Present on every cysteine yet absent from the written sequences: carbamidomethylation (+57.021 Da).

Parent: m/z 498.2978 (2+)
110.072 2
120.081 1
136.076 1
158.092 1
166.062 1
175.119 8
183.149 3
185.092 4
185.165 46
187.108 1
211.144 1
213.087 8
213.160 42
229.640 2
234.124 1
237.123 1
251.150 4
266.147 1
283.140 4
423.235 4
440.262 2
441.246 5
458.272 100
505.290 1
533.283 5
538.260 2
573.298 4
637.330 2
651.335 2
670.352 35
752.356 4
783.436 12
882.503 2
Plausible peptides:
  IVLPDPSVR 0.99
Elemental formula: C45H78N12O13 | Bonds covered: 6 of 8
Marked peaks: [(158.092, "y_1-NH3+"), (175.119, "y_1+"), (183.149, "LP-CO internal"), (185.092, "PS internal"), (185.165, "a_2+"), (187.108, "SV internal"), (211.144, "LP internal"), (213.087, "PD internal"), (213.160, "b_2+"), (229.640, "y_4++"), (440.262, "y_4-H2O+"), (441.246, "y_4-NH3+"), (458.272, "y_4+"), (573.298, "y_5+"), (670.352, "y_6+"), (783.436, "y_7+"), (882.503, "y_8+")]

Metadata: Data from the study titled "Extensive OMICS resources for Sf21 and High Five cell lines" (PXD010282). The study covers Spodoptera frugiperda and Trichoplusia ni. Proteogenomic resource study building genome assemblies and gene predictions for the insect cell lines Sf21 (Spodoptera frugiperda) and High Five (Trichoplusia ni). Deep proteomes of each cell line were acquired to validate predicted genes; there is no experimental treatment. Cell pellets lysed by sonication in RapiGest, reduced/alkylated, TCA precipitated, LysC/trypsin digested, HLB desalted, offline high-pH RP fractionation into 10 pooled fractions; nanoLC-MS/MS DDA HCD on Orbitrap Fusion Lumos. The sample: strain: Sf21; material: cells; extract: tryptic peptides, high pH reversed-phase prefractionated; method: MaxQuant Andromeda peak list, HCD FTMS. Proteolysis was carried out with trypsin. Note that fragments of known charge are reported as if singly charged.